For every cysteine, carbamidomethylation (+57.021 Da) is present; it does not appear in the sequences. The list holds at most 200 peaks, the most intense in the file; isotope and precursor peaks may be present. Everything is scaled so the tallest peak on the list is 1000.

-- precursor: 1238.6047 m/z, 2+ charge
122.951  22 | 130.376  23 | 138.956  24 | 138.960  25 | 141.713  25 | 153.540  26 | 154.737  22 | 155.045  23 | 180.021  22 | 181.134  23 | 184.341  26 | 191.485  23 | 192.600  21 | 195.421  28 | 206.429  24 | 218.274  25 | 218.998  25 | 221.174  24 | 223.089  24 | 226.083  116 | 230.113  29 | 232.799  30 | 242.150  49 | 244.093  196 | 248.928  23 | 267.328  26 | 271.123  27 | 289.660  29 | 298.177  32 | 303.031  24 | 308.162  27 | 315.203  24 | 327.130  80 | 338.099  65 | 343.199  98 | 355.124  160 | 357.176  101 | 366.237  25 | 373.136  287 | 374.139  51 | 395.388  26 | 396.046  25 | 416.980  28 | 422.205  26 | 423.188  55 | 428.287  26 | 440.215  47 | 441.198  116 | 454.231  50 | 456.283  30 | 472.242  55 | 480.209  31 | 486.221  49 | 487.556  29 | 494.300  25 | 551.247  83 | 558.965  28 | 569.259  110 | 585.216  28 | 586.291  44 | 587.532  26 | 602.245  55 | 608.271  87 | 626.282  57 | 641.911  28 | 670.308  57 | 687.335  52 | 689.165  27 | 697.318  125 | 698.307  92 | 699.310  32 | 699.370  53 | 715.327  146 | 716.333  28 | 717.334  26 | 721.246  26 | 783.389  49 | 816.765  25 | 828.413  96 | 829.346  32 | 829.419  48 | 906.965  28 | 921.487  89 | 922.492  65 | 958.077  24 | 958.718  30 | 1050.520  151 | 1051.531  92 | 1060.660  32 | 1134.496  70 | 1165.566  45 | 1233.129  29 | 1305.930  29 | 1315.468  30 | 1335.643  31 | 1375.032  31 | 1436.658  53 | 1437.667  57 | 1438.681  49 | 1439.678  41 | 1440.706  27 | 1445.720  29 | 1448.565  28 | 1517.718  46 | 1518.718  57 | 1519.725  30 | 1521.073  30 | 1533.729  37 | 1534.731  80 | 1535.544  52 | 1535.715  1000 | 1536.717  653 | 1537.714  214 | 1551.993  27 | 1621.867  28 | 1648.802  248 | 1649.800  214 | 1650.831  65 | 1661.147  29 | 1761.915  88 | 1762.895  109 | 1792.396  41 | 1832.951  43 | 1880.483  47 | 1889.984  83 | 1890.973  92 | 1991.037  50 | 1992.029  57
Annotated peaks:
  921.487 y8
  1050.520 y9
  1165.566 y10
  1535.715 y13
  1648.802 y14
  1761.915 y15
  1832.951 y16
  1889.984 y17
  244.093 b2
  373.136 b3
  486.221 b4
  715.327 b7
  828.413 b8
  1517.718 y13-18
  1518.718 y13-17
  226.083 b2-18
  355.124 b3-18
  569.259 b5-18
  626.282 b6-18
  697.318 b7-18
  698.307 b7-17
  687.335 a7
  230.113 int. TGA
  242.150 int. GAL
  343.199 int. ITGA
  357.176 int. NEI
  374.139 b3+i
  699.310 b7-17+i
  716.333 b7+i
  717.334 b7+2i
  829.419 b8+i
  922.492 y8+i
  1051.531 y9+i
  1519.725 y13-17+i
  1536.717 y13+i
  1537.714 y13+2i
  1649.800 y14+i
  1890.973 y17+i
Sequences that fit: {"ENEITGALLPCLDESRFENLGV": "90%"}
PTMs: only the fixed ones | Chemical formula: C106H170N28O38S | Mass error: -0.1 ppm | Intensity explained: 61% | Measured neutral mass: 2475.195 Da

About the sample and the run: Sample origin: Homo sapiens. Sample details: clinical group: histologically normal; time: adult; material: monocytes; extract: basic reversed-phase peptide fractionation; method: basic reversed-phase fractionation, LTQ Orbitrap Elite; fraction: 27. The experiment used HCD for fragmentation.